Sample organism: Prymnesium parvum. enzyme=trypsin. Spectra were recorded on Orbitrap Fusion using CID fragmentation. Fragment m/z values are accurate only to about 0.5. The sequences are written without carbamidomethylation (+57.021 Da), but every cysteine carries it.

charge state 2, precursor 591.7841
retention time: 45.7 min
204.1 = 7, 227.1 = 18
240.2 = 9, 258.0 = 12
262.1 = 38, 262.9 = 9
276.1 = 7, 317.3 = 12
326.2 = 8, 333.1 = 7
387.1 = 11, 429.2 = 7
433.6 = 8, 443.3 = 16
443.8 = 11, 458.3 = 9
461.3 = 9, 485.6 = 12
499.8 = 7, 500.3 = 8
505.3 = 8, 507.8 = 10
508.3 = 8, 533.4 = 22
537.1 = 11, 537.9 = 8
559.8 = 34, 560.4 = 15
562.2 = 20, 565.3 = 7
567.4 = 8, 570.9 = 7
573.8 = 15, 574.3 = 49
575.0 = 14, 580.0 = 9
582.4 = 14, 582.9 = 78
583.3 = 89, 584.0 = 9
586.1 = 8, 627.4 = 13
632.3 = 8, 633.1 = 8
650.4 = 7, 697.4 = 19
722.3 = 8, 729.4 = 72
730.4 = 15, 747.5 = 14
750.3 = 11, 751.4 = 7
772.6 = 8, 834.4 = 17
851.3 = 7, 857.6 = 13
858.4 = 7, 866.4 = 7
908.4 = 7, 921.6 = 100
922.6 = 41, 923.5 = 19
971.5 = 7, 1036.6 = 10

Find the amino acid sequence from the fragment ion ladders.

Converting the precursor at m/z 591.7841 (2+) to neutral mass gives 1181.554 Da.

The y series is read from the C-terminus and starts from water plus a proton (19.018):
y2 204.1: +185.1 = possibly A + N, or G + K/Q (order not shown)
y3 317.3: +113.2 = L/I
y5 533.4: +216.1 = possibly D + T, or E + S (order not shown)
y7 747.5: +214.1 = possibly D + V, or L/I + T (order not shown)
y8 834.4: +86.9 = S
y9 921.6: +87.2 = S
Gap from the last y ion to MH+: 261.0 = possibly C(+57.02) + T, or F + N, or M(+15.99) + N (order not shown)

Starting from a proton (1.007), the b series reads from the N-terminus:
b2 262.1: +261.1 = possibly C(+57.02) + T, or F + N, or M(+15.99) + N (order not shown)
b 537.1: +275.0 = possibly C(+57.02) + D, or F + K/Q, or K/Q + M(+15.99) (order not shown)
b 650.4: +113.3 = L/I
b 751.4: +101.0 = T
b 866.4: +115.0 = D
b 1036.6: +170.2 = possibly A + V, or G + L/I (order not shown)
From the last b ion up to MH+ less water: 128.0 = K/Q

From b 537.1, y 747.5 and the neutral mass: 101.0 = T
From b 1036.6, y 204.1 and the neutral mass: 57.1 = G

What the steps support is (261.1 Da)SSTLTDLG(K/Q); they leave the rest open. Mass does not tell L from I, so L stands for either.

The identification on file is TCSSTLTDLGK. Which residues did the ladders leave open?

261.1 Da is TC[Carbamidomethyl], whose residues add up to 261.078.
The whole peptide comes to 1181.560 Da, against 1181.554 measured.

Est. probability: 99%
Fragment annotation:
204.1 → y2
317.3 → y3
533.4 → y5
747.5 → y7
834.4 → y8
921.6 → y9
461.3 → y9++
262.1 → b2
537.1 → b5
650.4 → b6
751.4 → b7
866.4 → b8
1036.6 → b10
632.3 → b6-H2O
582.9 → p-H2O++
922.6 → y9 isotope